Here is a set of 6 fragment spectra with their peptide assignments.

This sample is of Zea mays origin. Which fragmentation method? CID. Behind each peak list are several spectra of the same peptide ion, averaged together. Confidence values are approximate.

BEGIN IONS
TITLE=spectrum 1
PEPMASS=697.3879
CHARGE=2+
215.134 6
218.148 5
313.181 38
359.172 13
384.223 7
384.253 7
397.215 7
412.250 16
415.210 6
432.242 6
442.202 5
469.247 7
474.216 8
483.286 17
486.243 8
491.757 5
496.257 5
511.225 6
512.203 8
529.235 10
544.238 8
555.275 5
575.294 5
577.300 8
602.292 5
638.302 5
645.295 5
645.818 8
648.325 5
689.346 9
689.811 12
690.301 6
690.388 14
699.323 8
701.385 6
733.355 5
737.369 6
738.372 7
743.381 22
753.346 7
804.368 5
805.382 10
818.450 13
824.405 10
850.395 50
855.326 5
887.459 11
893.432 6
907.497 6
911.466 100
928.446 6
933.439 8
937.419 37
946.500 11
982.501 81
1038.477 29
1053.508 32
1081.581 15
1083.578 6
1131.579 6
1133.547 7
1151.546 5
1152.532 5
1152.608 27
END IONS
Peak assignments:
218.148  y2
575.294  y5
743.381  y7
911.466  y9
982.501  y10
491.757  y10 2+
1081.581  y11
1152.608  y12
313.181  b3
412.250  b4
483.286  b5
384.253  a4
Putative IDs:
1. LQAVAPAPADELAK (0.99)
Formula: C62H104N16O20
Calculated monoisotopic mass: 1392.7613 Da

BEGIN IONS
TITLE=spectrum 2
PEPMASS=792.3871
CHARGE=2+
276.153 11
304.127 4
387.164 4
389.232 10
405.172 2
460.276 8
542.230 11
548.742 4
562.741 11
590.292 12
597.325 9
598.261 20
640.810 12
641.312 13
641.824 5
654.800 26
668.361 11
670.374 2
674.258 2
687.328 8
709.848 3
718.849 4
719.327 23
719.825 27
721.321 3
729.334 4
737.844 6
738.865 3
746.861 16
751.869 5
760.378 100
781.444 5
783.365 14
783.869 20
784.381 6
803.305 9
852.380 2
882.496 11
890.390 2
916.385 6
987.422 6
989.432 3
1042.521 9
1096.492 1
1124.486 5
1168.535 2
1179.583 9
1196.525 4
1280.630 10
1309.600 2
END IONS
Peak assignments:
276.153  y2
389.232  y3
460.276  y4
597.325  y5
668.361  y6
781.444  y7
882.496  y8
1042.521  y9
1179.583  y10
590.292  y10 2+
1280.630  y11
640.810  y11 2+
718.849  y13 2+
304.127  b3
405.172  b4
542.230  b5
803.305  b7
916.385  b8
987.422  b9
1124.486  b10
562.741  b10 2+
598.261  b11 2+
654.800  b12 2+
719.327  b13 2+
709.848  y13-H2O 2+
387.164  b4-H2O
852.380  b8-CH4SO
1096.492  a10
760.378  p-CH4SO 2+
783.365  p-H2O 2+
783.869  p-NH3 2+
641.312  y11 2+ isotope
641.824  y11 2+ 2nd isotope
719.825  b13 2+ isotope
784.381  p-NH3 2+ isotope
Putative IDs:
1. M[+15.9949]GVTHC[+57.0215]TIAHALEK (0.99)
Formula: C66H110N20O21S2
Calculated monoisotopic mass: 1582.7596 Da
Taxon: Zea mays

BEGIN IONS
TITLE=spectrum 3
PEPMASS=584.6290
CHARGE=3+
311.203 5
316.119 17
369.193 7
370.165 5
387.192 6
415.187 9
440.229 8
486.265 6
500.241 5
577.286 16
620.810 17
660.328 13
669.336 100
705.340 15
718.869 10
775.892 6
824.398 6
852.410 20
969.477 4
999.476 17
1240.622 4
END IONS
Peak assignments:
369.193  y3
440.229  y4
577.286  y5
705.340  y6
852.410  y7
999.476  y8
500.241  y8 2+
1240.622  y11
620.810  y11 2+
669.336  y12 2+
718.869  y13 2+
775.892  y14 2+
316.119  b3
415.187  b4
387.192  a4
486.265  int PAGLF
Putative IDs:
1. NSNVPAGLFFQHAGHR (0.99)
Formula: C78H114N26O21
Calculated monoisotopic mass: 1750.8652 Da

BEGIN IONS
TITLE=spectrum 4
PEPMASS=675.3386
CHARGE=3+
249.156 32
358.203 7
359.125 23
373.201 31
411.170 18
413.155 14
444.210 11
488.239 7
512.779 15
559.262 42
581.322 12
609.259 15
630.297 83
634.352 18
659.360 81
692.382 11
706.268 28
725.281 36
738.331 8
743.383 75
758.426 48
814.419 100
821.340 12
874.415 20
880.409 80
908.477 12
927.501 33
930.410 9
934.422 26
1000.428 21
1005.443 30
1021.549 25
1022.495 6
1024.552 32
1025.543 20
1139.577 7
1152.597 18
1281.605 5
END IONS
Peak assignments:
373.201  y3
559.262  y5
630.297  y6
743.383  y7
814.419  y8
927.501  y9
1024.552  y10
512.779  y10 2+
1139.577  y11
874.415  y17 2+
488.239  b5
738.331  b7
1000.428  b9
1281.605  b12
249.156  a2
413.155  int ADPE
609.259  int PGGSYF
1025.543  y10 isotope
Putative IDs:
1. LYPGGSYFDPLALAADPEK (0.99)
Formula: C95H138N20O29
Calculated monoisotopic mass: 2022.9939 Da

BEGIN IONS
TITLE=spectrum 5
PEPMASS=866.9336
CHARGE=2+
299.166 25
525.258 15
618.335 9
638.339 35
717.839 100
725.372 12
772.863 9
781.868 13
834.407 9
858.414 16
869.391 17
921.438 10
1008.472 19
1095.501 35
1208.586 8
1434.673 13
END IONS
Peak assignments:
618.335  y6
834.407  y8
921.438  y9
1008.472  y10
1095.501  y11
1208.586  y12
1434.673  y14
717.839  y14 2+
781.868  y15 2+
299.166  b3
525.258  b5
638.339  b6
725.372  b7
772.863  y15-H2O 2+
858.414  p-NH3 2+
Putative IDs:
1. LGQPEISSSTDAESLAK (0.99)
Formula: C72H121N19O30
Calculated monoisotopic mass: 1731.8527 Da

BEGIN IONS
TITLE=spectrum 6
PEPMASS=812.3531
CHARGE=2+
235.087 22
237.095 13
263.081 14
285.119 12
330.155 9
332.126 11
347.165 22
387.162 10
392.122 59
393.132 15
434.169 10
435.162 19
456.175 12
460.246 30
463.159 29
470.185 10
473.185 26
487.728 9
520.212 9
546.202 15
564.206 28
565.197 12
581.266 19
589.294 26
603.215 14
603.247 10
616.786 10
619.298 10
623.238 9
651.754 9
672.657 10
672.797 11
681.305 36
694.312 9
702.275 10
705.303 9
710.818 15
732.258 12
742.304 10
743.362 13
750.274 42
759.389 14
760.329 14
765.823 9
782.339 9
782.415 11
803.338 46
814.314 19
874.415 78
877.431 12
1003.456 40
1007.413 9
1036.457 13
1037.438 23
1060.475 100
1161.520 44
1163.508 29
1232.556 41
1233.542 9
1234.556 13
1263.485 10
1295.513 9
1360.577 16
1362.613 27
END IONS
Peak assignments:
347.165  y3
460.246  y4
589.294  y5
759.389  y7
874.415  y8
1003.456  y9
1060.475  y10
1161.520  y11
581.266  y11 2+
1232.556  y12
616.786  y12 2+
681.305  y13 2+
263.081  b2
392.122  b3
463.159  b4
564.206  b5
750.274  b7
672.797  y13-NH3 2+
546.202  b5-H2O
603.215  b6-H2O
732.258  b7-H2O
235.087  a2
435.162  a4
803.338  p-H2O 2+
332.126  int MEA
393.132  b3 isotope
1233.542  y12 isotope
1234.556  y12 2nd isotope
Putative IDs:
1. MMEATGEN[+0.9840]GLEIDGR (0.99)
Formula: C64H106N18O27S2
Calculated monoisotopic mass: 1622.6916 Da